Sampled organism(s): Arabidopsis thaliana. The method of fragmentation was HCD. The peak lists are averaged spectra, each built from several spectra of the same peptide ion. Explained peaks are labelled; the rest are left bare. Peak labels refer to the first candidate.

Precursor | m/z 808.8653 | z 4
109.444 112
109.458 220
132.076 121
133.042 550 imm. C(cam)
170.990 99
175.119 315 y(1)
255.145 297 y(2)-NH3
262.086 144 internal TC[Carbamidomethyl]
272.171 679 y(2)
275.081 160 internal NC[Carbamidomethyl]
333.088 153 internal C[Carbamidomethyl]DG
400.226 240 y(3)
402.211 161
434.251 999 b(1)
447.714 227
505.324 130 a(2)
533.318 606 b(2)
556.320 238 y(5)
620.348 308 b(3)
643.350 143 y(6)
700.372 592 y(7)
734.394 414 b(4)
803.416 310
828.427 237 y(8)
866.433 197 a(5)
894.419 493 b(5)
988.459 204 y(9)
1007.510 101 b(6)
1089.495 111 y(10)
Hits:
* [iTRAQ8plex]-EVSNC[Carbamidomethyl]INC[Carbamidomethyl]DGAGSLTC[Carbamidomethyl]TTC[Carbamidomethyl]QGSGVQPR (prob. 99%)
Chemical formula: C119[13C]7H210N41[15N]O49S4
Matched intensity: 85%
Bonds covered: 15 of 26
Protein: Protein disulfide-isomerase LQY1, chloroplastic (LQY1, Q8GSJ6)